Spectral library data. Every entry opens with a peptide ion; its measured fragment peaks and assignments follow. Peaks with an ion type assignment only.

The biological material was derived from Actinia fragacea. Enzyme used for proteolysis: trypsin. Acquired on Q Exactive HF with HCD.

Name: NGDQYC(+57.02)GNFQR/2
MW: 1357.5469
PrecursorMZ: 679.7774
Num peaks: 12
101.071 150 Q immonium
136.075 229 Y immonium
172.071 282 b2
175.119 301 y1
287.097 262 b3
415.152 149 b4
450.242 189 y3
621.308 412 y5
781.338 999 y6
944.399 909 y7
1055.426 178 y8-NH3
1072.459 285 y8
Certainty: 0.99

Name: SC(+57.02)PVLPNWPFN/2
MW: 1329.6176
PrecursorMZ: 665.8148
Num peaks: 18
120.081 258 F immonium
133.060 265 y1
159.091 241 W immonium
220.074 123 a2
248.069 644 b2
280.128 233 y2
310.211 379 PVL internal
345.121 116 b3
377.180 999 y3
398.180 704 PNW internal
416.194 168 a4
426.177 137 b4-H2O
444.190 350 b4
511.264 132 LPNW internal
557.270 155 b5
563.258 370 y4
707.382 142 PVLPNW internal
774.353 293 y6
Certainty: 0.99